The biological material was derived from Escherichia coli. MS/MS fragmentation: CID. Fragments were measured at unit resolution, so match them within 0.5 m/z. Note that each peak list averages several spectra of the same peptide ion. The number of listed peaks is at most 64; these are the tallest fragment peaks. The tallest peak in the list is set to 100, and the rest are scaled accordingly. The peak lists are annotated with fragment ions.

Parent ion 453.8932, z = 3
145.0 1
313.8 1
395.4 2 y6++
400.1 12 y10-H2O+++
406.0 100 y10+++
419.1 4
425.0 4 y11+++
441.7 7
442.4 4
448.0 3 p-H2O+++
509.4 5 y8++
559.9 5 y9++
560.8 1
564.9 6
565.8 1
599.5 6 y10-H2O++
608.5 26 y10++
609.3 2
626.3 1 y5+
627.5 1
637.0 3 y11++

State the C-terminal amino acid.
R, arginine.

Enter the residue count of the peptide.
Its length is 12 residues.

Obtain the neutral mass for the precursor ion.
The expression (m/z − 1.00728) × 3 evaluates to 1358.658 Da.

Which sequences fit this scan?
{"SGPTDIYSHQVR": "99%"}

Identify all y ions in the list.
y5, y6, y8, y9, y10 and y11.

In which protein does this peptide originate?
Stringent starvation protein A (sspA, P0ACA3), residues 15 to 26.

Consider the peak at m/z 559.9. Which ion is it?
For m/z 559.9, the assignment is y9++: the last 9 residues (TDIYSHQVR), charge 2+.

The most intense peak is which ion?
What appears at m/z 406.0 is y10+++, namely the last 10 residues (PTDIYSHQVR), charge 3+.